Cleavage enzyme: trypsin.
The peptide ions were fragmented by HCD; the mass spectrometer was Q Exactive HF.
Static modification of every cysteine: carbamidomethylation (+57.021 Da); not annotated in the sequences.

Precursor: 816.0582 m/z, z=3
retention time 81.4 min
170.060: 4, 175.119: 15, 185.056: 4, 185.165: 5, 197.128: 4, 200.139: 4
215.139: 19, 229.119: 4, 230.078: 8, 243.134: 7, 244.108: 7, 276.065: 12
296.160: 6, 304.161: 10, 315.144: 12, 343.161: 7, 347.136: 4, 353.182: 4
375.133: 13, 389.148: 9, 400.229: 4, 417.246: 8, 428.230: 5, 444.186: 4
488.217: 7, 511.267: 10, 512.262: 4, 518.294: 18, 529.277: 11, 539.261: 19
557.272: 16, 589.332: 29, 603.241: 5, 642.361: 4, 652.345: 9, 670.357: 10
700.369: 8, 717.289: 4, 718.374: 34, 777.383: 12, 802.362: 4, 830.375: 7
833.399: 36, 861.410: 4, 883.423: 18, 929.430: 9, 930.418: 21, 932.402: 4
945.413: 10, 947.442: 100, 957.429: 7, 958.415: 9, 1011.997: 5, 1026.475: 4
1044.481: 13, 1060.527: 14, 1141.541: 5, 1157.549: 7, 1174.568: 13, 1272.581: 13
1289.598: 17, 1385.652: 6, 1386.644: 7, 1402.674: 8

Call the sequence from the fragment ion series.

With m/z 816.0582 and charge 3+, the precursor has a neutral mass of 2445.153 Da.

y ladder as read from the C-terminus, with water plus a proton (19.018) as the base:
y1 175.119: +156.101 = R
y2 304.161: +129.042 = E
y3 417.246: +113.085 = L/I
y4 518.294: +101.048 = T
y5 589.332: +71.038 = A
y6 718.374: +129.042 = E
y7 833.399: +115.025 = D
y8 947.442: +114.043 = N
y9 1060.527: +113.085 = L/I
y10 1174.568: +114.041 = N
y11 1289.598: +115.030 = D
y12 1402.674: +113.076 = L/I
Remainder from the last y ion to MH+: 1043.49 = a stretch that the mass alone does not identify

b ions: N-terminus first, starting mass one proton (1.007):
b2 243.134: +242.127 = maybe E + L/I, or K + N; order not shown
b? 557.272: +314.138 = maybe Q + W; order not shown
b? 670.357: +113.085 = L/I
b? 945.413: +275.056 = maybe C(+57.02) + D; order not shown
b? 1044.481: +99.068 = V
b? 1272.581: +228.100 = maybe D + L/I, or E + V, or M + P, or N + N; order not shown

These steps get as far as {242.127}{314.138}L{275.056}VLDNLNDEATLER, leaving the gaps open. Each L may be isoleucine.

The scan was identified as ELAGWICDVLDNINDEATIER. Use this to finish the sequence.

242.127 = EL (calculated 242.127)
314.138 = AGW (calculated 314.138)
275.056 = C[Carbamidomethyl]D (calculated 275.058)
The peptide's calculated mass is 2445.148 Da.

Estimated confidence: very strong, 99%
Peak identities: y1+ +R = 175.119; y2+ +E = 304.161; y3+ +I = 417.246; y4+ +T = 518.294; y5+ +A = 589.332; y6+ +E = 718.374; y7+ +D = 833.399; y8+ +N = 947.442; y9+ +I = 1060.527; y10+ +N = 1174.568; y11+ +D = 1289.598; y12+ +L = 1402.674; b2+ +EL = 243.134; b5+ +AGW = 557.272; b6+ +I = 670.357; b8+ +CD = 945.413; b9+ +V = 1044.481; b11+ +LD = 1272.581; b12+ +N = 1386.644; y6-H2O+ = 700.369; y8-H2O+ = 929.430; y8-NH3+ = 930.418; y12-NH3+ = 1385.652; b3-H2O+ = 296.160; b4-H2O+ = 353.182; b5-H2O+ = 539.261; b6-H2O+ = 652.345; b9-H2O+ = 1026.475; a2+ = 215.139; a5+ = 529.277; a6+ = 642.361; internal-LD = 229.119; internal-DN = 230.078; internal-GW = 244.108; internal-CD = 276.065; internal-AGW = 315.144; internal-LDN = 343.161; internal-CDV = 375.133; internal-ICD = 389.148; internal-LAGW = 428.230; internal-ICDV = 488.217